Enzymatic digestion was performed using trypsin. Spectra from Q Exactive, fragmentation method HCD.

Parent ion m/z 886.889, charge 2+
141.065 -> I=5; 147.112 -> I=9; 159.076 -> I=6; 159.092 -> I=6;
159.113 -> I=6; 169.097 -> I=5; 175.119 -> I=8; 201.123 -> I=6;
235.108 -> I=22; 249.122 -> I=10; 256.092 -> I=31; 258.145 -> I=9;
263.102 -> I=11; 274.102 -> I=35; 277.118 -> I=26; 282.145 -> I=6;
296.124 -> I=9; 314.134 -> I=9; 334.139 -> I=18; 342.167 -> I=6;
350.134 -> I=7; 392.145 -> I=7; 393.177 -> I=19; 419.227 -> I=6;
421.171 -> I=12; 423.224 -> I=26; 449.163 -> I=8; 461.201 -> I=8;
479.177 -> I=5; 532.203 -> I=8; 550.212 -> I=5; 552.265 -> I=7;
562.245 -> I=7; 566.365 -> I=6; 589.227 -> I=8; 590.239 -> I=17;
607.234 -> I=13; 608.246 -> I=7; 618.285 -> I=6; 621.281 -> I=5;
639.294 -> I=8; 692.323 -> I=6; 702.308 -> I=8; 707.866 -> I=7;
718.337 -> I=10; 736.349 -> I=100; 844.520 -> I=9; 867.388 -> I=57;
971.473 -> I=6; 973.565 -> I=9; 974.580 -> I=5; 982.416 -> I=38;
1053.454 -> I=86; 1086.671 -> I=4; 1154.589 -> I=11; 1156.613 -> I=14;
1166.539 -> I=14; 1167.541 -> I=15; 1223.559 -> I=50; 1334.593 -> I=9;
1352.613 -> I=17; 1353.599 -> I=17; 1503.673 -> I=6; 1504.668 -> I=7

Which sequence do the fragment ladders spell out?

The 2+ precursor at m/z 886.889 corresponds to a neutral mass of 1771.763 Da.

y-ion series, C-terminus onward, starting at 19.018 (water plus a proton):
y1 147.112: +128.094 = K
y3 423.224: +276.112 = tentatively E + F, order unknown
y4 552.265: +129.041 = E
y5 639.294: +87.029 = S
y6 736.349: +97.055 = P
y7 867.388: +131.039 = M
y8 982.416: +115.028 = D
y9 1053.454: +71.038 = A
y10 1166.539: +113.085 = L/I
y11 1223.559: +57.020 = G
Delta (MH+ - last y): 549.21 = a gap that this step does not resolve

From a start of one proton (1.007), the b ions read from the N-terminal end:
b2 159.076: +158.069 = tentatively A + S, or G + T, order unknown
b3 274.102: +115.026 = D
b4 421.171: +147.069 = F
b5 550.212: +129.041 = E
b6 607.234: +57.022 = G

So far the sequence reads <gap 158.069>DFEGLADMPSE<gap 276.112>K, with masses in place of the unread parts. L is written for L/I.

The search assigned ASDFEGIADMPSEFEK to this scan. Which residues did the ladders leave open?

AS weighs 158.069, for the gap of 158.069.
FE weighs 276.111, for the gap of 276.112.
The peptide's calculated mass is 1771.761 Da.

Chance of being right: 99%
Fragment assignments: b2-H2O+ 141.065; y1+ 147.112; b2+ 159.076; int DF-CO 235.108; int FE-CO 249.122; b3-H2O+ 256.092; y2-H2O+ 258.145; int DF 263.102; b3+ 274.102; int FE 277.118; int PSE-H2O 296.124; int PSE 314.134; int FEG 334.139; int SDF 350.134; int DFE 392.145; a4+ 393.177; b4+ 421.171; y3+ 423.224; int DFEG 449.163; int PSEF 461.201; int SDFE 479.177; b5-H2O+ 532.203; b5+ 550.212; y4+ 552.265; b6-H2O+ 589.227; b6+ 607.234; y5-H2O+ 621.281; y5+ 639.294; b7-H2O+ 702.308; y6-H2O+ 718.337; y6+ 736.349; y7+ 867.388; y8+ 982.416; y9+ 1053.454; y10+ 1166.539; y10+ 13C 1167.541; y11+ 1223.559; y12-H2O+ 1334.593